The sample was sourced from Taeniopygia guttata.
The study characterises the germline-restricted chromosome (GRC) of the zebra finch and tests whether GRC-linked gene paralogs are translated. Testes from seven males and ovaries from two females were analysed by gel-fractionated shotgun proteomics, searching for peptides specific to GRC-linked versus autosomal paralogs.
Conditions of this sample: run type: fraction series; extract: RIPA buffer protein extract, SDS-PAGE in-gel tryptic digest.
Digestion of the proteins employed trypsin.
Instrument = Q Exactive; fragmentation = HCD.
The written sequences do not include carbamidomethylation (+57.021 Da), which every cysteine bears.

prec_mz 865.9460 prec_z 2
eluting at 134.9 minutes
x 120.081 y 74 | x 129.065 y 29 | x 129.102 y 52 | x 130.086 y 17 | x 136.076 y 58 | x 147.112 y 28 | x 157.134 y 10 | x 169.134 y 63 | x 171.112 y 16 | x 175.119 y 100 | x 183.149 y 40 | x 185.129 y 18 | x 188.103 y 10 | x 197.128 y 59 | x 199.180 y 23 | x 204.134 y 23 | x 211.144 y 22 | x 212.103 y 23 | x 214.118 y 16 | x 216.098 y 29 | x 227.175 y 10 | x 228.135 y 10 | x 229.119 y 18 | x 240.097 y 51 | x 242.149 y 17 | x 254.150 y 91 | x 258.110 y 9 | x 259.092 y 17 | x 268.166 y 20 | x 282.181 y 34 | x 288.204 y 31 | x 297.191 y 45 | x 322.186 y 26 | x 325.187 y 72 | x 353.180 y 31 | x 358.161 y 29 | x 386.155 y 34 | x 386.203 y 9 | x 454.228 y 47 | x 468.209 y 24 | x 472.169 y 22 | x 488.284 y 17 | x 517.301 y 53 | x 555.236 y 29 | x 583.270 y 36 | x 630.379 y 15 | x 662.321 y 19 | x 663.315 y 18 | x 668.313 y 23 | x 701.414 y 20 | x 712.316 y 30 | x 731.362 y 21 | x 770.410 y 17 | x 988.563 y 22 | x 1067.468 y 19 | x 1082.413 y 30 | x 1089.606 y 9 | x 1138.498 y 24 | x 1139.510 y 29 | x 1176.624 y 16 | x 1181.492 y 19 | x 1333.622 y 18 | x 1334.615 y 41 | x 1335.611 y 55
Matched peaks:
129.102,y1-H2O
130.086,y1-NH3
147.112,y1
212.103,a2
240.097,b2
325.187,a3
353.180,b3
386.203,y3-H2O
468.209,b4
517.301,y4
555.236,b5
630.379,y5
701.414,y6
988.563,y9
1089.606,y10
1176.624,y11
Proposed peptides:
- (pyro)-QQLDSSTSTVAILQEK: high, 99%
Calculated monoisotopic mass: 1729.8734 Da | Backbone bonds with an ion: 10 of 15 | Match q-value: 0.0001 | From protein: General vesicular transport factor p115 (USO1, H0YTJ2) | Protein positions: 821-836